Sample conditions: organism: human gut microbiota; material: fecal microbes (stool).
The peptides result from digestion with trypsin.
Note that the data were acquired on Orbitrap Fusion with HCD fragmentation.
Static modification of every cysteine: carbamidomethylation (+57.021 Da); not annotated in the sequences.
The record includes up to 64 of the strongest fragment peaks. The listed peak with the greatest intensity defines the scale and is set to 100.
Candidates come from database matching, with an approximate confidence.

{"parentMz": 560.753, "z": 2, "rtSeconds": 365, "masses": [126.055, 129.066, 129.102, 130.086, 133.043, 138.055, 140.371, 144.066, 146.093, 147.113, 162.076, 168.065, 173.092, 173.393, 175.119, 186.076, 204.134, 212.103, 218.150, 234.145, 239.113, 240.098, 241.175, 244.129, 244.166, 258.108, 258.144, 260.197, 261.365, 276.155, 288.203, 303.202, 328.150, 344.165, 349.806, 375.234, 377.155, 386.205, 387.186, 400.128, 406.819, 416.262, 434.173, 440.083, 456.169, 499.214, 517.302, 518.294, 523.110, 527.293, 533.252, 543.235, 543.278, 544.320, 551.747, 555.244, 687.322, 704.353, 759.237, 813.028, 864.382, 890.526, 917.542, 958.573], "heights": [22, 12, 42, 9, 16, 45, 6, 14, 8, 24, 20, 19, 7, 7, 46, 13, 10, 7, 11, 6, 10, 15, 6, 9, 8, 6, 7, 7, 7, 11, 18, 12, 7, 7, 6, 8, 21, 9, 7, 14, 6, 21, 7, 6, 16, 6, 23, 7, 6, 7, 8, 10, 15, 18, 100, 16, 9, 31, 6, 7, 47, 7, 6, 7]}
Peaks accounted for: 175.119 y1, 288.203 y2, 416.262 y3, 544.320 y4, 704.353 y5, 864.382 y6, 527.293 y4-NH3, 687.322 y5-NH3, 344.165 y5-NH3++, 239.113 b2-H2O, 240.098 b2-NH3, 400.128 b3-NH3, 551.747 precursor-H2O++, 133.043 imm(C(cam))
Sequences that fit:
1. QQCCQQLR, probability 99%
Mods: only the fixed ones | Formula: C42H73N17O15S2 | Calculated monoisotopic mass: 1119.4913 Da